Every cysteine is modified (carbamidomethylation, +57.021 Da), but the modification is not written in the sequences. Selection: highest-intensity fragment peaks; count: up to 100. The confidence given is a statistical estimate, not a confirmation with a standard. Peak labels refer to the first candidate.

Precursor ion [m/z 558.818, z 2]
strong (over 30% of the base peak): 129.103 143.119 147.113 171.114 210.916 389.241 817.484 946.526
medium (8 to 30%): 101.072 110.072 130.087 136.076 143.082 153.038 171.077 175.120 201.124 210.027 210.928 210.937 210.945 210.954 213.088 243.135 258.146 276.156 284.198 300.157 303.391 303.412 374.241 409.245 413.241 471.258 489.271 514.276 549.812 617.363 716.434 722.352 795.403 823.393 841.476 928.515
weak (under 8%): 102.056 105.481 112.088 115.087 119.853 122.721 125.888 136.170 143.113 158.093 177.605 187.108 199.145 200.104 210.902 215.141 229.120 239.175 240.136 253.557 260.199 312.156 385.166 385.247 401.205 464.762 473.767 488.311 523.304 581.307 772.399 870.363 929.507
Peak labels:
  147.113 y1
  260.199 y2
  374.241 y3
  489.271 y4
  617.363 y5
  716.434 y6
  817.484 y7
  409.245 y7^2
  946.526 y8
  473.767 y8^2
  523.304 y9^2
  171.114 b2
  300.157 b3
  401.205 b4
  129.103 y1-H2O
  130.087 y1-NH3
  471.258 y4-H2O
  928.515 y8-H2O
  929.507 y8-NH3
  464.762 y8-H2O^2
  143.119 a2
  549.812 prec-H2O^2
  102.056 immonium E
First choice: AVETVKDNLK (0.99)
Modified residues: none
Elemental formula: C48H85N13O17
Monoisotopic mass: 1115.6186 Da
Cleavages seen: 9 of 9
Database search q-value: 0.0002
From protein: Heat shock protein 60A (Hsp60A, O02649)
Protein positions: 143-152
Neutral mass: 1115.621 Da

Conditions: Sample species: Drosophila melanogaster. The study maps mitochondrial protein methylation in Drosophila larvae using stable isotope labelling of amino acids in flies (methyl-SILAF) on holidic food. These runs appear to test whether folate species contribute methyl groups to proteins: larvae were fed heavy-labelled serine and total lysates were compared with a background run. Protein digestion was performed with trypsin. Fragmentation: HCD.